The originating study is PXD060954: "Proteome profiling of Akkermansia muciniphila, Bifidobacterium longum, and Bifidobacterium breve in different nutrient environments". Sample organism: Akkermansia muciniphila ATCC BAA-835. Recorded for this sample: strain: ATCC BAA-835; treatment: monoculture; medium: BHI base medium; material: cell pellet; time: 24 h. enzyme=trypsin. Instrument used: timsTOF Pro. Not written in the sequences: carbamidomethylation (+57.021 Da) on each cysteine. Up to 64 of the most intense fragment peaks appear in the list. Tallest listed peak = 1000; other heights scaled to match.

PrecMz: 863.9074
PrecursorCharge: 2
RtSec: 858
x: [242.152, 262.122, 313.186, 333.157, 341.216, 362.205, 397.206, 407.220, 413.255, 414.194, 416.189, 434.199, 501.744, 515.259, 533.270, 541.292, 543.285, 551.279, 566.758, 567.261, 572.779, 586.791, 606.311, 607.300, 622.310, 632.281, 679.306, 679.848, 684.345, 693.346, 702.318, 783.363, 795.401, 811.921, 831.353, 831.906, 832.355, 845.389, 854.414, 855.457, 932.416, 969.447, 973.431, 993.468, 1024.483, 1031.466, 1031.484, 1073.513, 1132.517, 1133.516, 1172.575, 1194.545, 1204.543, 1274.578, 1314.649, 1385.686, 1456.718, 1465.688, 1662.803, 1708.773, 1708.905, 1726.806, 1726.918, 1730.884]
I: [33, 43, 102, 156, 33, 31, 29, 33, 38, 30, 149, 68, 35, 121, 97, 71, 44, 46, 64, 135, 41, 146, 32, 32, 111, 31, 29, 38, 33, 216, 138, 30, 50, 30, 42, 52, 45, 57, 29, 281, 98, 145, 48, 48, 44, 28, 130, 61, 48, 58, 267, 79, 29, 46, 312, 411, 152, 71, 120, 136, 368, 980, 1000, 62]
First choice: NFATVYVTEN[Deamidated]M[Oxidation]VGHK, probability 75%
Precursor neutral mass: 1725.800 Da
Fragment annotation: 262.122 is b2 | 333.157 is b3 | 416.189 is y7(2+) | 434.199 is b4 | 515.259 is b5-18 | 533.270 is b5 | 679.306 is b6-17 | 702.318 is y6 | 795.401 is b7 | 831.353 is y7 | 831.906 is prec-64(2+) | 832.355 is y7 isotope | 932.416 is y8 | 1031.484 is y9 | 1194.545 is y10 | 1465.688 is y13 | 1726.806 is prec